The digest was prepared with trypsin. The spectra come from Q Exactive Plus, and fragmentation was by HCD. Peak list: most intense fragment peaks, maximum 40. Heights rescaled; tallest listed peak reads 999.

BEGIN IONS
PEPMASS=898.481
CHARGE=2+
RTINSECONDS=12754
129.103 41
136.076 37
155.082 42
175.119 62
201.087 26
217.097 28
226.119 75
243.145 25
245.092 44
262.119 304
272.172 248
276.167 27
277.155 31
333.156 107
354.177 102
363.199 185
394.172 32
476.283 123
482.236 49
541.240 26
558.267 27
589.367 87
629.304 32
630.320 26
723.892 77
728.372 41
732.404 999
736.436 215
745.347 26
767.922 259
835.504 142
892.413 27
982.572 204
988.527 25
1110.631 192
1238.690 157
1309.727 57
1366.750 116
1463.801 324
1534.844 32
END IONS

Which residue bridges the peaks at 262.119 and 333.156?
The gap amounts to 71.037; the matching residue is alanine (A) at residue mass 71.037.

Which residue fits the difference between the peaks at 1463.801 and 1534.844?
Subtraction gives 71.043, which matches the residue mass of alanine (A) (71.037).

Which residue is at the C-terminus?
Arginine, symbol R.

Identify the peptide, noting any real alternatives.
FNAPGAQQFVFLLSTR (near certain, 99%)

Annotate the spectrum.
175.119: y1 +R
276.167: y2 +T
363.199: y3 +S
476.283: y4 +L
589.367: y5 +L
736.436: y6 +F
835.504: y7 +V
982.572: y8 +F
1110.631: y9 +Q
1238.690: y10 +Q
1309.727: y11 +A
1366.750: y12 +G
1463.801: y13 +P
732.404: y13++
1534.844: y14 +A
767.922: y14++
262.119: b2 +FN
333.156: b3 +A
558.267: b6 +PGA
723.892: y13-NH3++
245.092: b2-NH3
541.240: b6-NH3
155.082: internal-PG
226.119: internal-APG
354.177: internal-PGAQ
482.236: internal-PGAQQ
629.304: internal-PGAQQF